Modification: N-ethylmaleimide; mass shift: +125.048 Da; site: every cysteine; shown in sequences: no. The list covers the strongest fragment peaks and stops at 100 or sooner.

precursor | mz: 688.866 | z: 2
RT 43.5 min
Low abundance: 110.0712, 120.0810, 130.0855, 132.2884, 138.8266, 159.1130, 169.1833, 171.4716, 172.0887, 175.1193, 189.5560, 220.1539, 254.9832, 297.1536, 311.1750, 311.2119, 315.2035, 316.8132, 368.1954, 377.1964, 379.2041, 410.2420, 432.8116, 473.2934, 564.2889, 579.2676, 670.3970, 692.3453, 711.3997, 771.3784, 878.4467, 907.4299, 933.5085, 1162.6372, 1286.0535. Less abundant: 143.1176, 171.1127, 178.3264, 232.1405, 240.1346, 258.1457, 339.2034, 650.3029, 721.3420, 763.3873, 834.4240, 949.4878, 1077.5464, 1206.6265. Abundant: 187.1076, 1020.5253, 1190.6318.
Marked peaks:
187.1076,y(2) +PA
878.4467,y(8)
1020.5253,y(10) +AA
1206.6265,y(12) +SV
171.1127,b(2) +GI
258.1457,b(3) +S
949.4878,b(10)
1077.5464,b(11) +Q
1190.6318,b(12) +L
240.1346,b(3)-H2O
339.2034,b(4)-H2O
410.2420,b(5)-H2O
143.1176,a(2)
1162.6372,a(12)
110.0712,immonium H
Best candidate: GISVAAQNAHQLPA
ID confidence: confident
Modified residues: none | Elemental formula: C59H97N19O19 | Explained intensity: 61% | Bonds covered: 7 of 13 | Observed mass: 1375.717 Da | Termini: one end was not made by the enzyme | Order not fixed by the main ion series: G1-I2, Q7-H10, P13-A14

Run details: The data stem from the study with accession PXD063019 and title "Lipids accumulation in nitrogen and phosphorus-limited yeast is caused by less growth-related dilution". Organisms in this study: Yarrowia lipolytica and Rhodotorula toruloides. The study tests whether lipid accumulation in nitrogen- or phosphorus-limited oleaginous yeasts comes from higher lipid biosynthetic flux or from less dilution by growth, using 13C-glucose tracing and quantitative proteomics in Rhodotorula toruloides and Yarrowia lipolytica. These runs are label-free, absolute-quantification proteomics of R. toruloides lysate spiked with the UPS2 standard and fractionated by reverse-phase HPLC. The sample: strain: IFO0880; material: cells; method: label-free data-dependent acquisition, Orbitrap Fusion Lumos. The digest was prepared with trypsin. Peptide fragmentation: HCD.